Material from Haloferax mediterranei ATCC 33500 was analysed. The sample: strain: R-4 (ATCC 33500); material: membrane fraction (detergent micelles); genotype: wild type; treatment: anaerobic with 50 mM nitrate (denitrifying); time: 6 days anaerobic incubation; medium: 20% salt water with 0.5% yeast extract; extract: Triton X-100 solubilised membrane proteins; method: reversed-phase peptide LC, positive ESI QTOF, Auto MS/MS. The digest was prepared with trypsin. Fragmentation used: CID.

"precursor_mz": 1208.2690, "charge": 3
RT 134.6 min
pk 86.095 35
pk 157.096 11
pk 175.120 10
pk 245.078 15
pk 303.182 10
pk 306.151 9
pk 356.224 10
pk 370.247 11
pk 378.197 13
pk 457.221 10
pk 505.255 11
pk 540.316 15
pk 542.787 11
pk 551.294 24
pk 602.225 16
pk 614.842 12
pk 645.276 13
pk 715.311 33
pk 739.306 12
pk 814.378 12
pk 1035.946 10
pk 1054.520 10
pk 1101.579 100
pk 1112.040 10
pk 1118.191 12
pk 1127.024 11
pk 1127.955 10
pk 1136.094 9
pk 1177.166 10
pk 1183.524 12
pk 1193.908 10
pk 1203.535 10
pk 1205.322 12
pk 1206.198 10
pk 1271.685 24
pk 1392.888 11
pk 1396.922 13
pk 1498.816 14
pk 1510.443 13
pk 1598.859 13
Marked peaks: 1101.579 (y9); 86.095 (imm. L/I); 715.311 (b6); 1271.685 (y11); 551.294 (y9++); 602.225 (b5); 245.078 (b2); 1498.816 (y14); 814.378 (b7); 505.255 (y4); 157.096 (int(VG)); 542.787 (y9-NH3++); 175.120 (y1)
Interpretation: DEVEELVDFIDSYESVGVVGVAGIPSK[Carbamyl]QLQAMR
Reliability: doubtful
Also possible: none